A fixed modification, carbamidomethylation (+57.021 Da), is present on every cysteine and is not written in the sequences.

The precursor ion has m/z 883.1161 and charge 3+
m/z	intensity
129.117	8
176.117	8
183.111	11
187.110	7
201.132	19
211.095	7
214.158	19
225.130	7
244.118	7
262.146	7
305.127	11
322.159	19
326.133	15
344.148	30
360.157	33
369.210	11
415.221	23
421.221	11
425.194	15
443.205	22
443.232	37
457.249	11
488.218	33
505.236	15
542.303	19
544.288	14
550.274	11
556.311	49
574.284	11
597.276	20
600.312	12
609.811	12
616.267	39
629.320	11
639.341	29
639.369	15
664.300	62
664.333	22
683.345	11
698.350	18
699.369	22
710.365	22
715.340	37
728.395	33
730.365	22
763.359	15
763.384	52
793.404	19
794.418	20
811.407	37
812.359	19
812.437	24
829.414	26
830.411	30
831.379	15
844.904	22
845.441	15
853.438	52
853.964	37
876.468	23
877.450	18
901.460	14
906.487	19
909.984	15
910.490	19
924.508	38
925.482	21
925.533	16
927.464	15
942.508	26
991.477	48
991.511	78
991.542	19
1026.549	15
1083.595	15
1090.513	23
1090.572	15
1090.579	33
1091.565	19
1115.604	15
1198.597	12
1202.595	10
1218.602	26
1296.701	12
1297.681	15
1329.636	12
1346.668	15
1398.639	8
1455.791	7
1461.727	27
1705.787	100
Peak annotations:
ion	m/z
y2	322.16
y3	421.22
y4	550.27
y5	664.30
y6	763.38
y7	876.47
y8	991.48
y9	1090.57
y10	1218.60
y10^2+	609.81
y11	1346.67
y12	1461.73
b3	344.15
b4	443.21
b7	728.40
b8	829.41
b9	942.51
y2-NH3	305.13
y5-CH4SO	600.31
y11-NH3	1329.64
y14-NH3^2+	844.90
y15-NH3^2+	901.46
b3-H2O	326.13
b6-H2O	639.34
b7-H2O	710.37
b8-H2O	811.41
b9-H2O	924.51
a4	415.22
parent-NH3^3+	877.45
PFD internal	360.16
PFDQQV internal	715.34
Call: EVDVITATLPFDQQVDIVNEVM(+15.99)R, confident, 99%
Mods: oxidation on M22; Elemental formula: C115H187N29O40S; Calculated mass: 2646.3211 Da; Matched intensity: 39%; Bond coverage: 16 of 22; Residues whose order the peaks leave open: E1-D3, I5-A7, P10-F11, M22-R23

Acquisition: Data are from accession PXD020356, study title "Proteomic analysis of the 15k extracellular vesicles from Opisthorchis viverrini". Derived from Opisthorchis viverrini. The sample: material: extracellular vesicles pelleting at 15,000 g (microvesicles); extract: EV cargo (luminal) proteins. The protein sample was treated with trypsin for digestion. Acquisition was done on TripleTOF 6600.